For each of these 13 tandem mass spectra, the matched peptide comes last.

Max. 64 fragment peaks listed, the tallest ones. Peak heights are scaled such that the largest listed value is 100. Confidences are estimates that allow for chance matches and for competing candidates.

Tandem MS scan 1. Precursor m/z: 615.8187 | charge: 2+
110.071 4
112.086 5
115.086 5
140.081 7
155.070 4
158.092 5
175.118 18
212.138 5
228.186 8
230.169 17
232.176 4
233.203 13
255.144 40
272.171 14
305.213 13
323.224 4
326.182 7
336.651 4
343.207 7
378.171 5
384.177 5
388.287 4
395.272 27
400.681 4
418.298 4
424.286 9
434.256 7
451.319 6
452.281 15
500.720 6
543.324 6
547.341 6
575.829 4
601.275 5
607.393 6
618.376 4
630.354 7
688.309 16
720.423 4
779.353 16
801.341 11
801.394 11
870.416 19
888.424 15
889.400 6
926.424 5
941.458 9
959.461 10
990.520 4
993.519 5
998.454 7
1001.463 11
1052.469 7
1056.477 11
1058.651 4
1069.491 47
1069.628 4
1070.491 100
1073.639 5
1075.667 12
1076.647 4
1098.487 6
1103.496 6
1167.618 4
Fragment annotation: 255.144 y2-NH3, 870.416 b5-H2O, 175.118 y1, 688.309 b3, 779.353 y7, 888.424 b5, 452.281 b1, 272.171 y2, 305.213 intact tag, 801.394 b4, 959.461 b6, 941.458 b6-H2O, 424.286 a1, 326.182 y3-NH3, 343.207 y3, 630.354 y6, 543.324 y5, 112.086 imm R-NH3, 601.275 b2, 158.092 y1-NH3
Possible peptides:
1. [+304.2071]-FC[+45.9877]SLSAPR (90%)
Protein's organism: Mus musculus

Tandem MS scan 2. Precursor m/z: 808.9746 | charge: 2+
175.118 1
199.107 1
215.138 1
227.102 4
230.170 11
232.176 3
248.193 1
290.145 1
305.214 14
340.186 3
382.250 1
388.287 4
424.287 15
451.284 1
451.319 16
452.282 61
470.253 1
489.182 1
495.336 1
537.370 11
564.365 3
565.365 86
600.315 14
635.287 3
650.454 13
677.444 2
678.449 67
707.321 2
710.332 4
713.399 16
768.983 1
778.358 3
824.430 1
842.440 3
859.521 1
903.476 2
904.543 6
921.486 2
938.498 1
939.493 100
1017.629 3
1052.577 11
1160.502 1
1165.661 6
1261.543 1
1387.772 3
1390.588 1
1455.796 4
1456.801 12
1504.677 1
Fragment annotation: 939.493 y5, 565.365 b2, 678.449 b3, 452.282 b1, 713.399 y3, 451.319 y1, 424.287 a1, 305.214 intact tag, 600.315 y2, 650.454 a3, 1052.577 y6, 537.370 a2, 904.543 b5, 1165.661 y7, 227.102 internal-PE, 842.440 y4, 340.186 internal-IPE, 1017.629 b6, 921.486 y5-H2O, 824.430 y4-H2O, 489.182 internal-PELC[+45.9877], 199.107 internal-PE-CO, 470.253 y5(2+)
Possible peptides:
1. [+304.2071]-FLIPELC[+45.9877]K[+304.2071] (90%)
Protein's organism: Mus musculus

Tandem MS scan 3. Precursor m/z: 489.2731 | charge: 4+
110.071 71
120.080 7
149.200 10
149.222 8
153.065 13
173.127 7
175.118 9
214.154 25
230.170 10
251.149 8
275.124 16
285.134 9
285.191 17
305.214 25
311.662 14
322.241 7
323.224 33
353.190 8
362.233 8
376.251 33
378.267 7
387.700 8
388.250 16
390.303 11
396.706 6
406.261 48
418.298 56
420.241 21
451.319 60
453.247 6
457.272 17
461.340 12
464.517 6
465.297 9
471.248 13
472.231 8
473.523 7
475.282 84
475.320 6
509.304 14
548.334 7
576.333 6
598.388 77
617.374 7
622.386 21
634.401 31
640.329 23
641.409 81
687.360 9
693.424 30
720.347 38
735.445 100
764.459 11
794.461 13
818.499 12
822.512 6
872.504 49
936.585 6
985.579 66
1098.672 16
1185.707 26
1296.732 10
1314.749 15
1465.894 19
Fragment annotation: 735.445 y3, 475.282 b2-H2O, 598.388 y2, 110.071 imm H, 985.579 y5, 451.319 y1, 872.504 y4, 406.261 b1, 1185.707 y7, 305.214 intact tag, 640.329 b3, 1098.672 y6, 275.124 internal-HH, 1314.749 y8, 1296.732 y8-H2O, 285.134 internal-HF, 465.297 a2, 251.149 internal-IH, 378.267 a1, 120.080 imm F, 576.333 b3-CH4SO
Possible peptides:
1. [TMTpro]-TSM[Oxidation]ESLIHHFK[TMTpro] (99%)
Elemental formula: C75[13C]14H142N18[15N]4O24S
Explained intensity: 51%
Protein's organism: Mus musculus

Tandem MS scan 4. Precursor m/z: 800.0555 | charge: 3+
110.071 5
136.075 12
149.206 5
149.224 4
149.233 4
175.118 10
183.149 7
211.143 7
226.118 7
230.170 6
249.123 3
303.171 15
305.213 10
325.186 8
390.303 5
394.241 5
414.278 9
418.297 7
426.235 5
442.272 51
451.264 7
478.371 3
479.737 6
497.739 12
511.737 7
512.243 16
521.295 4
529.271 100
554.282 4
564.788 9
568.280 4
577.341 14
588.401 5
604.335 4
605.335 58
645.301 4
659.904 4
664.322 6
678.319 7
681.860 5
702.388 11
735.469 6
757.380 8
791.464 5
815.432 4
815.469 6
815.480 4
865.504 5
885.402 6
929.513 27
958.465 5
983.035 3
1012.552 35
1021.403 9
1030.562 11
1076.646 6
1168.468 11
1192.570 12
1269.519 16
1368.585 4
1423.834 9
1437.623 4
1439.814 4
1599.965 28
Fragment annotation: 529.271 y4, 605.335 b2, 442.272 b1, 1012.552 b6-H2O, 929.513 b5, 512.243 y4-NH3, 1269.519 y10, 303.171 b2(2+), 577.341 a2, 136.075 imm Y, 1030.562 b6, 702.388 b3, 1168.468 y9, 305.213 intact tag, 175.118 y1, 1021.403 y8, 414.278 a1, 757.380 y6, 325.186 internal-PLN, 183.149 internal-PL-CO, 226.118 internal-PQ, 211.143 internal-PL, 815.469 b4, 426.235 internal-PLNT, 110.071 imm H, 1368.585 y11, 249.123 internal-TF
Possible peptides:
1. [+304.2071]-HYPLNTVTFC[+45.9877]DLDPQER (90%)
Protein's organism: Mus musculus

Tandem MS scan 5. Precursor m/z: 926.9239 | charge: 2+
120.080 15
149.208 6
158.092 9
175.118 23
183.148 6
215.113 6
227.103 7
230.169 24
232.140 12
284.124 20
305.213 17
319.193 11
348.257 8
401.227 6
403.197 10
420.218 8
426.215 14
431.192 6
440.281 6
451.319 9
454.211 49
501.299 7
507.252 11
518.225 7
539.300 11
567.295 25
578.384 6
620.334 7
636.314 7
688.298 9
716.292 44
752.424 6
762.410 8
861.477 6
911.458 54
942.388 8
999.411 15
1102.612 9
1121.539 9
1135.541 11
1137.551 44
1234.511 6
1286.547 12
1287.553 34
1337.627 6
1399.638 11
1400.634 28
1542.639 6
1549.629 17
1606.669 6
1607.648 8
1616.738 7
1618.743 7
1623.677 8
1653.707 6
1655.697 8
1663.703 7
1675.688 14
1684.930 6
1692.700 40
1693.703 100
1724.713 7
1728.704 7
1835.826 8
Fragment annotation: 911.458 y9, 454.211 b1, 716.292 b3, 1137.551 y11, 567.295 b2, 175.118 y1, 284.124 internal-PEG, 305.213 intact tag, 999.411 b6, 120.080 imm F, 426.215 a1, 1286.547 y12, 232.140 y2, 1399.638 y13, 507.252 y5, 539.300 a2, 403.197 y4-NH3, 688.298 a3, 158.092 y1-NH3, 420.218 y4, 942.388 b5, 518.225 internal-PEGFS, 227.103 internal-PE, 620.334 y6, 215.113 y2-NH3, 431.192 internal-PEGF
Possible peptides:
1. [+304.2071]-C[+45.9877]LC[+45.9877]PEGFSLSSTGR (90%)
Protein's organism: Mus musculus

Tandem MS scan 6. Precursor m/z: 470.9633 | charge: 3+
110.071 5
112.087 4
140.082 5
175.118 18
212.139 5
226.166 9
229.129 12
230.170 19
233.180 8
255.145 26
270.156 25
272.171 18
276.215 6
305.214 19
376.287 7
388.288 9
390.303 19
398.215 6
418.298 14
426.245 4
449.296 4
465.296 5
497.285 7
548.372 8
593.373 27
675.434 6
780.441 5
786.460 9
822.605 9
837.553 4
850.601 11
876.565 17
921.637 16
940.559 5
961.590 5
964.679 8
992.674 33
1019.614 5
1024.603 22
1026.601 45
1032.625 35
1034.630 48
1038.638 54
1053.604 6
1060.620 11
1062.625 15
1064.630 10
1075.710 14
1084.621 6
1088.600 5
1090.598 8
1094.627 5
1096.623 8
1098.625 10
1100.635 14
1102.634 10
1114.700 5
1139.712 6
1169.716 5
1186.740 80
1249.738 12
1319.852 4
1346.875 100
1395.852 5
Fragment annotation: 992.674 b4, 255.145 y2-NH3, 390.303 a1, 305.214 intact tag, 272.171 y2, 175.118 y1, 921.637 b3, 418.298 b1, 1075.710 b5-CH4SO, 850.601 b2, 822.605 a2, 964.679 a4, 497.285 y5-CH4SO, 1139.712 b5, 426.245 y4-CH4SO, 112.087 imm R-NH3
Possible peptides:
1. [TMTpro]-IK[TMTpro]AAM[Oxidation]PR (99%)
Elemental formula: C50[13C]14H113N13[15N]4O15S
Explained intensity: 23%
Protein's organism: Mus musculus

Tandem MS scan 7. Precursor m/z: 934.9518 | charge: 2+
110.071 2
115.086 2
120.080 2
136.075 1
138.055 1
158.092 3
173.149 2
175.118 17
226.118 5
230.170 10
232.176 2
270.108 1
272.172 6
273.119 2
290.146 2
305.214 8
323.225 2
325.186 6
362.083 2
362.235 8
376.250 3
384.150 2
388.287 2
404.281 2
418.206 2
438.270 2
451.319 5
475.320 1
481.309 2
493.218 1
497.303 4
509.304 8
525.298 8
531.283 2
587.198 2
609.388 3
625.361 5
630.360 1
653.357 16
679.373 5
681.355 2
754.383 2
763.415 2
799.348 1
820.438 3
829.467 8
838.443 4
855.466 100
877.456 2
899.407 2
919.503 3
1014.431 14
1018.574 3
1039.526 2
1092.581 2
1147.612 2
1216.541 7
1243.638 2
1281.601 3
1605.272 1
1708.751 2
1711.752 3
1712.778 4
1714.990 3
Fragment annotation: 855.466 y7, 175.118 y1, 653.357 b3, 1014.431 b6, 305.214 intact tag, 362.235 b1, 525.298 b2, 1216.541 y10, 325.186 internal-PQV, 226.118 internal-QP, 625.361 a3, 497.303 a2, 838.443 y7-NH3, 158.092 y1-NH3, 362.083 internal-PC[+45.9877]D, 899.407 b5, 681.355 internal-PQVIQD, 587.198 internal-PC[+45.9877]DPQ, 438.270 internal-PQVI, 273.119 y2-NH3, 418.206 y3, 290.146 y2, 531.283 y4, 136.075 imm Y, 630.360 y5
Possible peptides:
1. [+304.2071]-GYQPC[+45.9877]DPQVIQDR (90%)
Protein's organism: Mus musculus

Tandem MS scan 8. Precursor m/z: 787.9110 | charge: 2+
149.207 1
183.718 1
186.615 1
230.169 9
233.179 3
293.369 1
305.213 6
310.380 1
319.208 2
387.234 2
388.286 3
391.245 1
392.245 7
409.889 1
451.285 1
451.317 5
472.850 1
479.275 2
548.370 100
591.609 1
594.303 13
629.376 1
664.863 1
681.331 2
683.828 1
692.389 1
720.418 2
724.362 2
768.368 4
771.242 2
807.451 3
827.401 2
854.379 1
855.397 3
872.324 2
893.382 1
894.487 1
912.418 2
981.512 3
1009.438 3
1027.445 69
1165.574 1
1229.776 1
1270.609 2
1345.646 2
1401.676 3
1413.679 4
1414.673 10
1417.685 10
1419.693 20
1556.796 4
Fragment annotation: 548.370 y2, 1027.445 b8, 594.303 b3, 392.245 b1, 305.213 intact tag, 451.317 y1, 768.368 b5, 981.512 y7, 1009.438 b8-H2O, 855.397 b6, 807.451 y5, 681.331 b4, 479.275 b2, 912.418 b7, 720.418 y4, 827.401 a6, 451.285 a2, 894.487 y6
Possible peptides:
1. [TMTpro]-SSDSSSGDPK[TMTpro] (99%)
Elemental formula: C52[13C]14H109N13[15N]4O26
Explained intensity: 70%
Protein's organism: Mus musculus

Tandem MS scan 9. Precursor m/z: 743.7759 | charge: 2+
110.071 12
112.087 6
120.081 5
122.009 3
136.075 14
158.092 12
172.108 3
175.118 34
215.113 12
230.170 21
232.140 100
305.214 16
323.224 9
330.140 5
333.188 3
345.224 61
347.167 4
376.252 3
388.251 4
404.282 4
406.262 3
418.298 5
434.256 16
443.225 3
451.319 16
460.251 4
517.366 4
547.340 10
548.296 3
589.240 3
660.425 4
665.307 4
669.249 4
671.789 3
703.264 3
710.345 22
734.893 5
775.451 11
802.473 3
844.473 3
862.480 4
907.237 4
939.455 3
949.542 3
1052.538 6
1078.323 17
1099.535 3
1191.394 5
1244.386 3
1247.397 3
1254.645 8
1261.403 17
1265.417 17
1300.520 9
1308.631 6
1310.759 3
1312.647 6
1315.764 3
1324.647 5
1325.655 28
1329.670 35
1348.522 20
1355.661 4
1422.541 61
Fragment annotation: 232.140 y2, 345.224 y3, 175.118 y1, 1078.323 b6-CH4SO, 305.214 intact tag, 158.092 y1-NH3, 215.113 y2-NH3, 112.087 imm R-NH3, 907.237 y7, 460.251 y4, 665.307 b3-CH4SO, 443.225 y4-NH3
Possible peptides:
1. [+304.2071]-M[+15.9949]QC[+45.9877]C[+45.9877]C[+45.9877]DLGR (90%)
Protein's organism: Mus musculus

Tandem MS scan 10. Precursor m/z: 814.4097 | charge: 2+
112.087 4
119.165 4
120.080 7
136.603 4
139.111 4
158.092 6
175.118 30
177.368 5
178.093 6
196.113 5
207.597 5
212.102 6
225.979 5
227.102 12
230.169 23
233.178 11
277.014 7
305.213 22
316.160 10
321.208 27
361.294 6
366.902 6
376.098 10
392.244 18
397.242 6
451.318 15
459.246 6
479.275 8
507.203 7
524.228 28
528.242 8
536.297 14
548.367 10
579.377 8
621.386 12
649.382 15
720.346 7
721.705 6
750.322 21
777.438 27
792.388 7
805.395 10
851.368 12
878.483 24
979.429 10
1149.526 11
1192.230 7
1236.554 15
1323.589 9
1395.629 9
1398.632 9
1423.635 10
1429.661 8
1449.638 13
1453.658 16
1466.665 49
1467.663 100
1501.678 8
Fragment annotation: 175.118 y1, 524.228 y4, 777.438 b5, 878.483 b6, 305.213 intact tag, 750.322 y6, 392.244 b1, 649.382 b4, 1236.554 y11, 536.297 b3, 621.386 a4, 851.368 y7, 1149.526 y10, 376.098 internal-PEC[+45.9877], 805.395 precursor-H2O(2+), 979.429 y8, 479.275 b2, 507.203 y4-NH3, 158.092 y1-NH3, 112.087 imm R-NH3
Possible peptides:
1. [+304.2071]-SSGLQTPEC[+45.9877]LSR (90%)
Protein's organism: Mus musculus

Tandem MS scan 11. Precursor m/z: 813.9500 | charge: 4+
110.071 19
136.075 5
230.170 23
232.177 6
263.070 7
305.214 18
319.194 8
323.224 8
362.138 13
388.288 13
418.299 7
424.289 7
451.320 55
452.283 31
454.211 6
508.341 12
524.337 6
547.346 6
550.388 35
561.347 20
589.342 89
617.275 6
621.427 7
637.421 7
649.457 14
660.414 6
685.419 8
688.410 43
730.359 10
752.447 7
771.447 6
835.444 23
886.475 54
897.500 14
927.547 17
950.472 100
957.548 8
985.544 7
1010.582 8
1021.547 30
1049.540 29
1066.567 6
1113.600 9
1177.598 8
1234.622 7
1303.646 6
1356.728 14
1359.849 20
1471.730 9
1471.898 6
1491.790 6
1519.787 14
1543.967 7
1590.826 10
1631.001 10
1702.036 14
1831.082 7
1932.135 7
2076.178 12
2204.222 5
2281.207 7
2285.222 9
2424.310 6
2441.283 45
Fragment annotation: 950.472 b5, 589.342 b2, 451.320 y1, 886.475 b5-CH4SO, 688.410 b3, 550.388 y2, 452.283 b1, 1021.547 a6, 1049.540 b6, 835.444 b4, 561.347 a2, 1359.849 y6, 110.071 imm H, 305.214 intact tag, 927.547 y5, 649.457 y3, 1702.036 y10, 362.138 internal-VM[Oxidation]D, 2076.178 y14, 1631.001 y9, 1113.600 b7-CH4SO, 1177.598 b7, 263.070 internal-M[Oxidation]D, 1543.967 y8, 1932.135 y12, 424.289 a1, 985.544 b6-CH4SO, 1234.622 b8, 1831.082 y11, 1303.646 b9-H2O, 771.447 b4-CH4SO, 660.414 a3, 2204.222 y15, 136.075 imm Y
Possible peptides:
1. [TMTpro]-FHVM[Oxidation]DVQGSTEASAIK[TMTpro]DYVVK[TMTpro] (99%)
Elemental formula: C127[13C]21H237N29[15N]6O43S
Explained intensity: 71%
Protein's organism: Mus musculus

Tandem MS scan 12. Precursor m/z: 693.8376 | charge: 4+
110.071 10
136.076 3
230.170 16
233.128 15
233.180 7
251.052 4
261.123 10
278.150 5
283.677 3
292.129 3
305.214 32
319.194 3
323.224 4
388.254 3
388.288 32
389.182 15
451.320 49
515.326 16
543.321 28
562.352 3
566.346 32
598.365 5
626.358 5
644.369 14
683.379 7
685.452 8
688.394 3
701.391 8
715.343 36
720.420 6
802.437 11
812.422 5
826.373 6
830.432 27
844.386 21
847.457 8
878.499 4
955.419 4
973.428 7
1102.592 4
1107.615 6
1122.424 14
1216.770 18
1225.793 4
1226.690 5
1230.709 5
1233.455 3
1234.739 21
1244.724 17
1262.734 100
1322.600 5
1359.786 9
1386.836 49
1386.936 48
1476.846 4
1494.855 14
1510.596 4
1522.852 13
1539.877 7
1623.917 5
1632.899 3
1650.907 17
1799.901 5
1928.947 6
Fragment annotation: 1262.734 b6, 451.320 y1, 715.343 y3, 566.346 y2, 305.214 intact tag, 543.321 b2, 830.432 b5, 1234.739 a6, 844.386 y4, 1650.907 b9, 1244.724 b6-H2O, 515.326 a2, 389.182 internal-PYQ, 233.128 internal-PY-CO, 1494.855 a8, 644.369 b3, 1122.424 y6, 1522.852 b8, 802.437 a5, 110.071 imm H, 261.123 internal-PY, 1359.786 b7, 701.391 b4, 973.428 y5, 683.379 b4-H2O, 720.420 internal-TGEK[+304.2071], 826.373 y4-H2O, 1928.947 b11, 626.358 b3-H2O, 812.422 b5-H2O, 1799.901 b10, 1510.596 y9, 955.419 y5-H2O, 562.352 internal-EK[+304.2071], 1233.455 y7-NH3, 136.076 imm Y, 292.129 internal-YQ, 1632.899 b9-H2O, 283.677 y2(2+)
Possible peptides:
1. [+304.2071]-THTGEK[+304.2071]PYQC[+45.9877]EEC[+45.9877]DK[+304.2071] (90%)
Protein's organism: Mus musculus

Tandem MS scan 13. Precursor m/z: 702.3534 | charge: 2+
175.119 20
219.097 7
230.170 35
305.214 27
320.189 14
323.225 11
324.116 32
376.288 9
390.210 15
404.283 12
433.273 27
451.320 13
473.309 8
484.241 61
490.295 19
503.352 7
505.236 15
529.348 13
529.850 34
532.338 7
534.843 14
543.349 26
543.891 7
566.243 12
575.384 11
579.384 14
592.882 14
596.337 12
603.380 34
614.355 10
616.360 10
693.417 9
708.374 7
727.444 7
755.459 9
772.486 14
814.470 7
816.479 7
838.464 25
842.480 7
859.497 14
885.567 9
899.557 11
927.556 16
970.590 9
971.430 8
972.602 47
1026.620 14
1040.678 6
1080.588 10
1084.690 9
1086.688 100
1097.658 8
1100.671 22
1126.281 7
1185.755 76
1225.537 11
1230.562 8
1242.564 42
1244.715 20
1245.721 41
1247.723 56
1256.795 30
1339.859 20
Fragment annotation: 324.116 y2, 305.214 intact tag, 433.273 b1, 838.464 b4, 175.119 y1, 566.243 y4, 596.337 b2, 1080.588 b6, 971.430 y7
Possible peptides:
1. [+304.2071]-QYLELEC[+45.9877]R (90%)
Protein's organism: Mus musculus

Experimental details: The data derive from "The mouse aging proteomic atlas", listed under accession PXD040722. This sample is of Mus musculus origin. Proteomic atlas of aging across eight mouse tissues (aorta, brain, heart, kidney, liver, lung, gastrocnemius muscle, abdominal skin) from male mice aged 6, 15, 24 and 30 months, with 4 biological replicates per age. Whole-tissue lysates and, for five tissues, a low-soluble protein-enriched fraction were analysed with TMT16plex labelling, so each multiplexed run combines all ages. The proteins had been digested by trypsin. Acquisition instrument: Orbitrap Fusion Lumos.